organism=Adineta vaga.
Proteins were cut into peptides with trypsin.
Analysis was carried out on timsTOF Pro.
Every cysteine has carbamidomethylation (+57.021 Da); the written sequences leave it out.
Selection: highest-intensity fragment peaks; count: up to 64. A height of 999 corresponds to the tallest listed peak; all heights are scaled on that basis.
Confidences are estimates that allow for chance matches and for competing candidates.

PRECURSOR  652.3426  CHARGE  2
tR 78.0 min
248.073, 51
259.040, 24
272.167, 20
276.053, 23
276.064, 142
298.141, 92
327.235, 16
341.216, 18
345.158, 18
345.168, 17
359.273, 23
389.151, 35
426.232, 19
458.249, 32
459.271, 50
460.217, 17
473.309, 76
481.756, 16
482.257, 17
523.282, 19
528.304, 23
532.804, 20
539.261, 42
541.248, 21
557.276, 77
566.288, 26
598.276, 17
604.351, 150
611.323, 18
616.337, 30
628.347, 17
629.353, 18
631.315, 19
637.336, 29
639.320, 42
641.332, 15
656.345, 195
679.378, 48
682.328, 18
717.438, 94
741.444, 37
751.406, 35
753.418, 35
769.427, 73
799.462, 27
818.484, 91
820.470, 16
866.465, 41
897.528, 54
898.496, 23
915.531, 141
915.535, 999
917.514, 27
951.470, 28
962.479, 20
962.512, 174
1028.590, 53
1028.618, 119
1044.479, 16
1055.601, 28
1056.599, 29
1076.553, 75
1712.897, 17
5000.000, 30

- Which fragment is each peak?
  473.309,y4
604.351,y5 +M
717.438,y6 +I
818.484,y7 +T
915.535,y8 +P
1028.618,y9 +L
276.064,b2 +DC
389.151,b3 +L
1044.479,b9
897.528,y8-H2O
898.496,y8-NH3
682.328,b6-H2O
248.073,a2
345.158,int. MNV
557.276,int. PTIMN
656.345,int. PTIMNV

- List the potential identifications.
  DCLPTIMNVLK (prob. 0.99)

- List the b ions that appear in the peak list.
  b2, b3 and b9.

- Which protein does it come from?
  Uncharacterized protein (XAT740_LOCUS24489, A0A814XNA9, Adineta ricciae), residues 418 to 428 (shared; other genes: 1).